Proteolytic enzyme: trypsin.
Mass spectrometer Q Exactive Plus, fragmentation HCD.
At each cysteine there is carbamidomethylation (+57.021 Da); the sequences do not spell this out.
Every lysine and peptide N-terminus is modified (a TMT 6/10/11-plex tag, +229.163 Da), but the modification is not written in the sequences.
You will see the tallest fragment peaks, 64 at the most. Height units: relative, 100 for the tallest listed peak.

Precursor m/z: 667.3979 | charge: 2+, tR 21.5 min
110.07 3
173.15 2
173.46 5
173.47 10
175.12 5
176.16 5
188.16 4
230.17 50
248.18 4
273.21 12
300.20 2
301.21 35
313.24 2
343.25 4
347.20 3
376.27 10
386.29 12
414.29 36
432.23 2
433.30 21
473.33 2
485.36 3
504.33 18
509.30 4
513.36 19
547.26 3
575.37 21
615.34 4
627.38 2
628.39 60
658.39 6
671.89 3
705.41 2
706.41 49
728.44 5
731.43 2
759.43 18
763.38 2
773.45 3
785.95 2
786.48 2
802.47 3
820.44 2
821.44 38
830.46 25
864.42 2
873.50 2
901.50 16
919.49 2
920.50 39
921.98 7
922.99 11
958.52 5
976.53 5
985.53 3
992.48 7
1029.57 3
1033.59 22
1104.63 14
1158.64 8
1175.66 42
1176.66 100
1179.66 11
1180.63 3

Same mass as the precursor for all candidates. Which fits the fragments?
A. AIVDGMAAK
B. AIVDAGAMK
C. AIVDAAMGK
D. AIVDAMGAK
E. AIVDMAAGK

E, peptide AIVDMAAGK.

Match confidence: secure
Fragment ions:
m/z 230.17: cleaved tag
m/z 273.21: a1
m/z 301.21: b1
m/z 376.27: y1
m/z 386.29: a2
m/z 414.29: b2
m/z 433.30: y2
m/z 485.36: a3
m/z 504.33: y3
m/z 513.36: b3
m/z 575.37: y4
m/z 628.39: b4
m/z 658.39: p-H2O^2
m/z 706.41: y5
m/z 731.43: a5
m/z 759.43: b5
m/z 802.47: a6
m/z 821.44: y6
m/z 830.46: b6
m/z 873.50: a7
m/z 901.50: b7
m/z 920.50: y7
m/z 958.52: b8
m/z 1033.59: y8
Another precursor seems to contribute: SDDIKPDILAETAR (3+), giving y1 175.12, y3 347.20, b2 432.23, b3 547.26, y7 773.45, y9 985.53